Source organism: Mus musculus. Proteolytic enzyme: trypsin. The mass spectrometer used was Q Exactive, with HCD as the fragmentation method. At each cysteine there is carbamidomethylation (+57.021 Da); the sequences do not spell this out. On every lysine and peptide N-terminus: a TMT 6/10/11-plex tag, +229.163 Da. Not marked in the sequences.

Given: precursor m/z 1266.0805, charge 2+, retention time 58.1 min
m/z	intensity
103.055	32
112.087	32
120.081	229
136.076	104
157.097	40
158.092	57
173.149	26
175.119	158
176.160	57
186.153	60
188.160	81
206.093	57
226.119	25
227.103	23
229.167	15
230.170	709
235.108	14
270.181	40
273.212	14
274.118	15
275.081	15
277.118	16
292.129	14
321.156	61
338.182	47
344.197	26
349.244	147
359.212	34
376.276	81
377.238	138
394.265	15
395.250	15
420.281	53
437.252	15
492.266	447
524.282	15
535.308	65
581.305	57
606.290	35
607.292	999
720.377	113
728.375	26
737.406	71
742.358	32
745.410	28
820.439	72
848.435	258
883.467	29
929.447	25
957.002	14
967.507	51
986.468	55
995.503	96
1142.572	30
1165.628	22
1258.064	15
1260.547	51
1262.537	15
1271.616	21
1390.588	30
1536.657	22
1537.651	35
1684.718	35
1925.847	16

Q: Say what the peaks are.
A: 175.119 [y1 +R], 338.182 [y2 +Y], 437.252 [y3 +V], 524.282 [y4 +S], 581.305 [y5 +G], 728.375 [y6 +F], 929.447 [y9 +GGS], 986.468 [y10 +G], 1260.547 [y12 +NC], 1536.657 [y14 +FE], 377.238 [b1 +F], 492.266 [b2 +D], 607.292 [b3 +D], 720.377 [b4 +L], 848.435 [b5 +Q], 995.503 [b6 +F], 1142.572 [b7 +F], 1271.616 [b8 +E], 158.092 [y1-NH3], 321.156 [y2-NH3], 349.244 [a1], 820.439 [a5], 967.507 [a6], 235.108 [int. SF], 274.118 [int. GSF-H2O], 275.081 [int. NC], 277.118 [int. FE], 292.129 [int. GSF], 112.087 [immonium R-NH3], 120.081 [immonium F], 136.076 [immonium Y], 230.170 [tag ion], 1537.651 [y14 isotope]

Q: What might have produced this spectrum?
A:
#1 FDDLQFFENCGGGSFGSVYR | 99%

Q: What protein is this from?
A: Mitogen-activated protein kinase kinase kinase 20 (Map3k20, Q9ESL4), residues 13 to 32.